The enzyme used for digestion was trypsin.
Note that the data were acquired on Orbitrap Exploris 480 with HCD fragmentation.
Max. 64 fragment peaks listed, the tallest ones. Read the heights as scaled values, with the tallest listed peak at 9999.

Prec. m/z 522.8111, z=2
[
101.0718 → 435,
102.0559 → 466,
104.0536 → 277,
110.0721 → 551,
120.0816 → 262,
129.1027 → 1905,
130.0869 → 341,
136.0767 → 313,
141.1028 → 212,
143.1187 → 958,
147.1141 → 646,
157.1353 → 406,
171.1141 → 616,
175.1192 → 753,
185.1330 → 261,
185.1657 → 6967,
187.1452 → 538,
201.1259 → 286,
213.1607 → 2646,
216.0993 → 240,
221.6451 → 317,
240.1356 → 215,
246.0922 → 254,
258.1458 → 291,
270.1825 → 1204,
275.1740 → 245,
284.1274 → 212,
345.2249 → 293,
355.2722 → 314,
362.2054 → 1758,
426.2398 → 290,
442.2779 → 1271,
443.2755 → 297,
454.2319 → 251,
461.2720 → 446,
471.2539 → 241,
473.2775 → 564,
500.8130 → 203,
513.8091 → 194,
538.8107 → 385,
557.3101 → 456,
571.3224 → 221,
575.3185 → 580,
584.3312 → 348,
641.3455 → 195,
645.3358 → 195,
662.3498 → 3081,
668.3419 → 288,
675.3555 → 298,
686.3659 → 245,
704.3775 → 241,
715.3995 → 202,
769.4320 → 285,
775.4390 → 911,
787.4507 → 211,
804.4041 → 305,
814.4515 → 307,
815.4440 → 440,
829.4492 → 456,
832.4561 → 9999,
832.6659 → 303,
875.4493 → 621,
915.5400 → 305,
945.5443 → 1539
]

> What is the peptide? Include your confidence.
VLGLSNVSQK
Confidence in the match: 99%

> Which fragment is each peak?
y1 = 147.11, y2 = 275.17, y3 = 362.21, y4 = 461.27, y5 = 575.32, y6 = 662.35, y7 = 775.44, y8 = 832.46, y9 = 945.54, y9^2 = 473.28, b2 = 213.16, b3 = 270.18, y1-18 = 129.10, y1-17 = 130.09, y2-17 = 258.15, y5-18 = 557.31, y6-17 = 645.34, y8-18 = 814.45, y8-17 = 815.44, a2 = 185.17, prec-18^2 = 513.81, LG-28 internal = 143.12, LG internal = 171.11, LS internal = 201.13, SQ internal = 216.10, immonium Q = 101.07

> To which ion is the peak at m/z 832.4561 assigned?
It is y8 at m/z 832.4561: the last 8 residues (GLSNVSQK), charge 1+.

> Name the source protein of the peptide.
Dihydropteroate synthase, DHPS (DEACI_1300, A0A8S0XC08), residues 196 to 205.

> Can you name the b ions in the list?
b2 and b3.